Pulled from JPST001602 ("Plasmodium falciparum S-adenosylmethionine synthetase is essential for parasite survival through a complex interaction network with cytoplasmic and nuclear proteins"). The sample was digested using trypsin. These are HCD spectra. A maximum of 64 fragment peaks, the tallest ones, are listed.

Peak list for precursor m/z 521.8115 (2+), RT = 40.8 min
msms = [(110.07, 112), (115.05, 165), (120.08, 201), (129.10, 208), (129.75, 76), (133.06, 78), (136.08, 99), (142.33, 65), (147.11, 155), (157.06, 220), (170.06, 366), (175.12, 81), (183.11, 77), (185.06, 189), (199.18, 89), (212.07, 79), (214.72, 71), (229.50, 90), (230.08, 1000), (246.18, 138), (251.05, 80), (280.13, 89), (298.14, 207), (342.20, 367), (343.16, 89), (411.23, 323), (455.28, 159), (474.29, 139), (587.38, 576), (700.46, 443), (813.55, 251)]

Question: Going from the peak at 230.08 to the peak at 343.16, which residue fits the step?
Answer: Taking the difference yields 113.08, in agreement with leucine or isoleucine (L/I), residue mass 113.08.

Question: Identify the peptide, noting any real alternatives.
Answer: NDLIIWIR
Reliability: 90%

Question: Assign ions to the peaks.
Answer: 175.12: y1 | 212.07: b2-H2O | 230.08: b2 | 343.16: b3 | 474.29: y3 | 587.38: y4 | 700.46: y5 | 813.55: y6

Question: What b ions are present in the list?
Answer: b2 and b3.